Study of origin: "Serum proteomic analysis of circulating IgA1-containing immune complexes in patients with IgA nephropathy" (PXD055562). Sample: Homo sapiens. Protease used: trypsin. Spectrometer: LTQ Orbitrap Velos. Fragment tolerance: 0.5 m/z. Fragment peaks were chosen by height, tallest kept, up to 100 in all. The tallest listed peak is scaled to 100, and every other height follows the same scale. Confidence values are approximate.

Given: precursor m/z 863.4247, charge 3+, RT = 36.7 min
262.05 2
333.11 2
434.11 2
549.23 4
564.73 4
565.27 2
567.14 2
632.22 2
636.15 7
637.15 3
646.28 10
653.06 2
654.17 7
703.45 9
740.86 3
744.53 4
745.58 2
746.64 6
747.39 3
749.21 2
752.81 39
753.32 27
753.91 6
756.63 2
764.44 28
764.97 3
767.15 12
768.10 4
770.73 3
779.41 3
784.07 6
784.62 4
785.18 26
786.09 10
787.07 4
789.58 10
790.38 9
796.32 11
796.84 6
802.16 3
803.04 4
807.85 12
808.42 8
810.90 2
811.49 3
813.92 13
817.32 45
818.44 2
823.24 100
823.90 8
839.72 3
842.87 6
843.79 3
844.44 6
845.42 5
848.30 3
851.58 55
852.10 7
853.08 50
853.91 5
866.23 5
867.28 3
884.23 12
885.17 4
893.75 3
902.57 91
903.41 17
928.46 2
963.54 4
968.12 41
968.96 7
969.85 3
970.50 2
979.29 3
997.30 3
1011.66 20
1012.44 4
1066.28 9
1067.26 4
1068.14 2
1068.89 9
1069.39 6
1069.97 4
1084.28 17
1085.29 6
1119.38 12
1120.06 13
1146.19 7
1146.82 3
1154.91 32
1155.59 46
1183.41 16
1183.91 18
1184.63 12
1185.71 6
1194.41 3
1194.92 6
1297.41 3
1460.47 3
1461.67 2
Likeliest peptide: TVDKSTGKPTLYNVSLVMSDTAGTC, probability 0.99
PTMs: none
Molecular formula: C109H182N28O40S2
Explained intensity: 62%
Bonds covered: 16 of 24
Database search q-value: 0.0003
Taxon: Homo sapiens
Order taken from the database: T1-T6, G7-K8, P9-L11
Fragment ions: 262.05 [y3-H2O]; 333.11 [y4-H2O]; 434.11 [y5-H2O]; 564.73 [b11++]; 567.14 [y6]; 632.22 [b6]; 636.15 [y7-H2O]; 637.15 [y7-H2O isotope]; 646.28 [b12++]; 654.17 [y7]; 703.45 [b13++]; 752.81 [b14++]; 767.15 [y8-H2O]; 768.10 [y8-H2O isotope]; 785.18 [y8]; 786.09 [y8 isotope]; 789.58 [b23+++]; 796.32 [b15++]; 817.32 [b8]; 818.44 [b8 isotope]; 823.24 [b24+++]; 853.08 [b16++]; 866.23 [y9-H2O]; 867.28 [y9-H2O isotope]; 884.23 [y9]; 885.17 [y9 isotope]; 902.57 [b17++]; 968.12 [b18++]; 997.30 [y10]; 1011.66 [b19++]; 1066.28 [y11-H2O]; 1067.26 [y11-H2O isotope]; 1068.89 [b20++]; 1084.28 [y11]; 1085.29 [y11 isotope]; 1120.06 [b21++]; 1155.59 [b22++]; 1183.41 [y12]; 1183.91 [b23++]; 1297.41 [y13]; 1460.47 [y14]